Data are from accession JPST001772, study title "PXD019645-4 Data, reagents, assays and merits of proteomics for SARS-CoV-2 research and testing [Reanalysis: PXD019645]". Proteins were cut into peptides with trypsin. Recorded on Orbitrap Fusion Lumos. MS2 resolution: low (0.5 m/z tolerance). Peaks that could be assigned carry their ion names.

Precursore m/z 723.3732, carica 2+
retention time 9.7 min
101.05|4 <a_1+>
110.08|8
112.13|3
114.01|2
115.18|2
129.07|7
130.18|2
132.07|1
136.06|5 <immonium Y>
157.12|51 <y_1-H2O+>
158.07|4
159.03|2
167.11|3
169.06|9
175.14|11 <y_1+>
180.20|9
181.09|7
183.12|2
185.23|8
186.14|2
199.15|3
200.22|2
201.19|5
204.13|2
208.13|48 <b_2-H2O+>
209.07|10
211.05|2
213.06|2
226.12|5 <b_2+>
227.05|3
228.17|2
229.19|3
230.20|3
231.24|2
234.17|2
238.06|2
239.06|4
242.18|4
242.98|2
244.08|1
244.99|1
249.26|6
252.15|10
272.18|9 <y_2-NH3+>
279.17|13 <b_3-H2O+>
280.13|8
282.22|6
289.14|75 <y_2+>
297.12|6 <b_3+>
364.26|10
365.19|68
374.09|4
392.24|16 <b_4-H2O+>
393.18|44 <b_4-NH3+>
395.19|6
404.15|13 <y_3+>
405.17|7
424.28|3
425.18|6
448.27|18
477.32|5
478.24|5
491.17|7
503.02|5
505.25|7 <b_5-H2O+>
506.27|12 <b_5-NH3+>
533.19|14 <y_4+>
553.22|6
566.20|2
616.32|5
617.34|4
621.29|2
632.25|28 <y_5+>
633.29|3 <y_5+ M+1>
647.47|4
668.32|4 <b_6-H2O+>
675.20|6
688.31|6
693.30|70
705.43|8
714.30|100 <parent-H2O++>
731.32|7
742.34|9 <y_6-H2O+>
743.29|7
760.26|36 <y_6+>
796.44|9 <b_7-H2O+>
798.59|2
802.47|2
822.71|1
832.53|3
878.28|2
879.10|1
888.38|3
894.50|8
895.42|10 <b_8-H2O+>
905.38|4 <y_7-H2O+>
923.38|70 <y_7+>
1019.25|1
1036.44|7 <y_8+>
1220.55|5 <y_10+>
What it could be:
1. QPAILYQVEDNR, probability 99%
Modified residues: none; Calculated monoisotopic mass: 1444.7310 Da; Precursor error: +0.6 ppm; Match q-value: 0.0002; Precursor neutral mass: 1444.732 Da; Stretches of unproven order: Q1-P2